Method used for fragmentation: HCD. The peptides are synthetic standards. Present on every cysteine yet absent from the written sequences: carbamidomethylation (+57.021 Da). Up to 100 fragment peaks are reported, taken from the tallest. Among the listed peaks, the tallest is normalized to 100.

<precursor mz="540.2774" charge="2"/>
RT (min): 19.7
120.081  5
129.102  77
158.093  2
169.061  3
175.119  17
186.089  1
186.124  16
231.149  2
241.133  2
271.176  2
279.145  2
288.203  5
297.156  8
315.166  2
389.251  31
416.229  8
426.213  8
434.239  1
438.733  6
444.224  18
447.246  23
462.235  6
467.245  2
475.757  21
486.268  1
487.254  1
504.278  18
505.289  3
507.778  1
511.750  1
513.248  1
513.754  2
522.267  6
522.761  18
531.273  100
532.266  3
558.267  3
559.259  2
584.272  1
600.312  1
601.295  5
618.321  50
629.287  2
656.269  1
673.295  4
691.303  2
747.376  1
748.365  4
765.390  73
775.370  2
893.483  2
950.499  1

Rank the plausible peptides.
#1 EGKFNDTLR (confidence 99%)

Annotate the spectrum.
immonium F (120.081), y1-17 (158.093), b2-18 (169.061), y1 (175.119), int. GK (186.124), y2-17 (271.176), y2 (288.203), b3-18 (297.156), b3 (315.166), y3 (389.251), a4 (434.239), y7-17^2 (438.733), b4-18 (444.224), y7^2 (447.246), b4 (462.235), y8-17^2 (467.245), y8^2 (475.757), y4-18 (486.268), y4-17 (487.254), y4 (504.278), precursor-18^2 (531.273), b5-18 (558.267), y5-18 (600.312), y5-17 (601.295), y5 (618.321), b6-18 (673.295), b6 (691.303), y6-18 (747.376), y6-17 (748.365), y6 (765.390), y7 (893.483), y8 (950.499)